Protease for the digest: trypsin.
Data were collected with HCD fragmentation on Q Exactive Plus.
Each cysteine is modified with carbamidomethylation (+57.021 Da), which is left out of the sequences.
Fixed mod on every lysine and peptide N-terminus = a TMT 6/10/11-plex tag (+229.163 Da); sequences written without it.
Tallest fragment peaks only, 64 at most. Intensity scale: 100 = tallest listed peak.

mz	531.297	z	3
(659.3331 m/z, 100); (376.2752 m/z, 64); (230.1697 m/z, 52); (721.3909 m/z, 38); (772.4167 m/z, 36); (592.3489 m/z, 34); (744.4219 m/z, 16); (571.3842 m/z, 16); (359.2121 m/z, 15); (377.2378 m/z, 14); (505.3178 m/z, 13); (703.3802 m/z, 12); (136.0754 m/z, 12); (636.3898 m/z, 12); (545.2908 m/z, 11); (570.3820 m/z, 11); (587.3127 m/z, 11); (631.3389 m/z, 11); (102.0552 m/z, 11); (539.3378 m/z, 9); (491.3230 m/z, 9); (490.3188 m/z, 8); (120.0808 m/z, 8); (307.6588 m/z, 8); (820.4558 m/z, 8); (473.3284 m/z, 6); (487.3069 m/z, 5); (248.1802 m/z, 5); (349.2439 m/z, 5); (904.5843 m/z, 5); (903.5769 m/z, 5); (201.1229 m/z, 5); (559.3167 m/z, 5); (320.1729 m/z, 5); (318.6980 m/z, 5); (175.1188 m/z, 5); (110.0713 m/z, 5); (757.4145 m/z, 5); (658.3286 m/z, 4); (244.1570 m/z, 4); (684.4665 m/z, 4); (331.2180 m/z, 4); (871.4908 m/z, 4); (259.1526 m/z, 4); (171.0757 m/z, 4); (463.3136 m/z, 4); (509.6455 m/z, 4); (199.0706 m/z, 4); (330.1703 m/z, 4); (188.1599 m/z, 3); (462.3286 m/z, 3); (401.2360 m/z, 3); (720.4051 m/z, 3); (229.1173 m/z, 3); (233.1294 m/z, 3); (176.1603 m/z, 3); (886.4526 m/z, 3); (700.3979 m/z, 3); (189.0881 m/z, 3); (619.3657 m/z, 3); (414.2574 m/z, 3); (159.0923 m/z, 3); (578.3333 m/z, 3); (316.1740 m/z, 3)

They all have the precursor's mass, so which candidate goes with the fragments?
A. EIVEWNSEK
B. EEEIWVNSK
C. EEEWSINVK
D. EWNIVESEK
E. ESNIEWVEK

Option D: EWNIVESEK. The matched b and y ions number 5 for A, 3 for B, 2 for C, 10 for D and 3 for E.

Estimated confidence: confident
Fragment annotation:
659.3331 → b3
376.2752 → y1
230.1697 → tag ion
721.3909 → y4
772.4167 → b4
592.3489 → y3
744.4219 → a4
359.2121 → b1
505.3178 → y2
703.3802 → y4-H2O
545.2908 → b2
631.3389 → a3
102.0552 → imm E
820.4558 → y5
487.3069 → y2-H2O
201.1229 → internal-VE-CO
244.1570 → y2-H2O^2+
331.2180 → a1
871.4908 → b5
229.1173 → internal-VE
159.0923 → imm W